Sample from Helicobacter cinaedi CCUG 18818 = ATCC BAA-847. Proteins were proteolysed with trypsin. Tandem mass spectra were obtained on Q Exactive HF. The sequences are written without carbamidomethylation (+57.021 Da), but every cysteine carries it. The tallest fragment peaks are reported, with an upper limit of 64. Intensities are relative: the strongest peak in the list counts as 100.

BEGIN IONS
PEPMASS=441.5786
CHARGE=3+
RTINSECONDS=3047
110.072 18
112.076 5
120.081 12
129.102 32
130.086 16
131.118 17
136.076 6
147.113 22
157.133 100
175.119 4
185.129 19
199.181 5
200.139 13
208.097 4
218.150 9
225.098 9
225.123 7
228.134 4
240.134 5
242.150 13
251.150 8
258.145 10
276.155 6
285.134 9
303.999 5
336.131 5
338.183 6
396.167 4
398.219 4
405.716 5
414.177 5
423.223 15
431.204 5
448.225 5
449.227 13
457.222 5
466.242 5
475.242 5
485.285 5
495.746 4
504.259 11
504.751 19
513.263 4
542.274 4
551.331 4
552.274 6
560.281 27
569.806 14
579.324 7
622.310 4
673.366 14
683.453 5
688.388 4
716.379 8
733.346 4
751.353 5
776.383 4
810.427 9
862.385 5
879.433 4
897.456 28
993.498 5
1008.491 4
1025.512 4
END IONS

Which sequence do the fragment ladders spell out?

Precursor m/z 441.5786, charge 3+, neutral mass 1321.714 Da.

y series, C-terminal residue first, counted from water plus a proton (19.018):
y1 147.113: +128.095 = K
y2 276.155: +129.042 = E
y3 423.223: +147.068 = F
y4 560.281: +137.058 = H
y5 673.366: +113.085 = L/I
y6 810.427: +137.061 = H
y7 897.456: +87.029 = S
y8 1025.512: +128.056 = Q
Subtract the last y ion from the whole peptide (MH+): 297.21 = residues not identified by this step

From these steps alone: <297.21>QSHLHFEK. L = Leu or Ile.

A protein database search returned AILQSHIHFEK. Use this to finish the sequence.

Gap 297.21 -> AIL (297.205)
The peptide's calculated mass is 1321.714 Da.

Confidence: 99%
Fragment matches: 157.133 a2; 129.102 y1-H2O; 897.456 y7; 560.281 y4; 147.113 y1; 504.751 y8-NH3²⁺; 185.129 b2; 110.072 imm. H; 130.086 y1-NH3; 423.223 y3; 569.806 y9²⁺; 673.366 y5; 449.227 y7²⁺; 242.150 internal LQ; 120.081 imm. F; 504.259 y8-H2O²⁺; 258.145 y2-H2O; 285.134 internal HF; 225.098 internal SH; 810.427 y6; 251.150 internal HI; 338.183 internal SHI; 276.155 y2; 475.242 internal SHIH; 466.242 internal LQSH; 414.177 internal HFE; 405.716 y6²⁺; 1025.512 y8; 513.263 y8²⁺; 542.274 y4-H2O; 398.219 internal IHF; 396.167 internal HFE-H2O; 1008.491 y8-NH3